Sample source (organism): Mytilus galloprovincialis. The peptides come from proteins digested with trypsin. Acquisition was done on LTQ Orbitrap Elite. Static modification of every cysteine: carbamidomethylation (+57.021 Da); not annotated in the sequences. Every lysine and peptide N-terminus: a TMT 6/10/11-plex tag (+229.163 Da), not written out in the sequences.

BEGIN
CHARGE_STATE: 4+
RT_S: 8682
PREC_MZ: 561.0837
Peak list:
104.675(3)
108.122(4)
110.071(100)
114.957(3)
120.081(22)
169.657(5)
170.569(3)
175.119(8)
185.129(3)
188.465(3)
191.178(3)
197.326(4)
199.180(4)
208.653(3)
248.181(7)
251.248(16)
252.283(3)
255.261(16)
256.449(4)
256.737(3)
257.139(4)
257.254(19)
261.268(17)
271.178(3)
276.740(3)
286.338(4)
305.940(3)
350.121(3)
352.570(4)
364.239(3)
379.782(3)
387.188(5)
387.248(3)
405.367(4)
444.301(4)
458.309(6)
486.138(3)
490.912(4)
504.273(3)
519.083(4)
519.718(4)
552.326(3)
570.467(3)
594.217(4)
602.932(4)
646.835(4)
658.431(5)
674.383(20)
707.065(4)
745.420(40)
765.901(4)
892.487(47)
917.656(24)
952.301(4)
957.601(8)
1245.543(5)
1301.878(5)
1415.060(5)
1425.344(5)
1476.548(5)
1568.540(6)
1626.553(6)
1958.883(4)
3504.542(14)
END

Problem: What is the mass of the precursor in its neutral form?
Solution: 2240.306 Da, calculated as (m/z − 1.00728) × 4.

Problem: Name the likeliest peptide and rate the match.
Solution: KADAILAAHFASEVALR 0.99

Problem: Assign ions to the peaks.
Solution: y1 (175.119); y4 (458.309); y6 (674.383); y7 (745.420); y8 (892.487); b3(2+) (387.248); b12(3+) (552.326); y2-17 (271.178); internal-AI (185.129); internal-ASEV (387.188); immonium H (110.071); immonium F (120.081)

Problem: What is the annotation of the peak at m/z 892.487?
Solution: For m/z 892.487, the assignment is y8: the last 8 residues (FASEVALR), charge 1+.

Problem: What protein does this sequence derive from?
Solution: Peptidase M24 domain-containing protein (MGAL_10B088931, A0A8B6DFV3), residues 138 to 154.

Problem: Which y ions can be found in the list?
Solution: y1, y4, y6, y7 and y8.

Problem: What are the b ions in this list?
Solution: b3 and b12.